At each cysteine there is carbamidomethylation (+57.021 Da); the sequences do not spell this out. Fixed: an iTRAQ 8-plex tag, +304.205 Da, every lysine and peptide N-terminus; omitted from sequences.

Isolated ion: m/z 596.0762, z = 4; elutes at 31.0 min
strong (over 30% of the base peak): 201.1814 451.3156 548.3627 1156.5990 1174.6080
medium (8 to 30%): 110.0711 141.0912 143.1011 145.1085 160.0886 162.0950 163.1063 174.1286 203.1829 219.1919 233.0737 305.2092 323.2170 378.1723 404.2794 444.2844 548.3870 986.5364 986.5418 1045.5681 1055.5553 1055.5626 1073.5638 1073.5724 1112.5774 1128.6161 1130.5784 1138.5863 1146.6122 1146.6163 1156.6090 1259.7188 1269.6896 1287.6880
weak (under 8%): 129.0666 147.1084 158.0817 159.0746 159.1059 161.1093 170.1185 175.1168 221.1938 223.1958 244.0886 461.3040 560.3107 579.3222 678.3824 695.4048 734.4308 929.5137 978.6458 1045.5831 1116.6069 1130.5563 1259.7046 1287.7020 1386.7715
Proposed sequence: RFSFSGSTLVSSSADPK 99%
Mods: only the fixed ones; Calculated mass: 2380.2848 Da; Mass error: -3.8 ppm; Bond coverage: 10 of 16; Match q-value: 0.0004; Measured neutral mass: 2380.276 Da; Order not shown by the fragments: R1-S3, F4-S5, A14-D15
Peak labels: {"305.2092": "tag ion", "451.3156": "y1", "548.3627": "y2", "678.3824": "b3-NH3", "695.4048": "b3", "734.4308": "y4", "929.5137": "b5", "986.5364": "b6", "1045.5681": "a7", "1055.5553": "b7-H2O", "1073.5724": "b7", "1146.6163": "a8", "1156.6090": "b8-H2O", "1174.6080": "b8", "1259.7046": "a9", "1269.6896": "b9-H2O", "1287.7020": "b9", "1386.7715": "b10"}

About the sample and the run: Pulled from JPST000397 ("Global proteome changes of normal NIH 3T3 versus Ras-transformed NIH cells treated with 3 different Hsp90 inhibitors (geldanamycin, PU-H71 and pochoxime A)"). The sample material stems from Mus musculus. Sample conditions: material: cultured fibroblast cells; time: 24 h treatment; medium: DMEM with 10% fetal bovine serum; mixed in run: normal NIH-3T3 and Ras-transformed NIH-3T3 cells treated with vehicle (DMSO), geldanamycin, PU-H71 or pochoxime A. The protease here was trypsin. Spectra from TripleTOF 5600.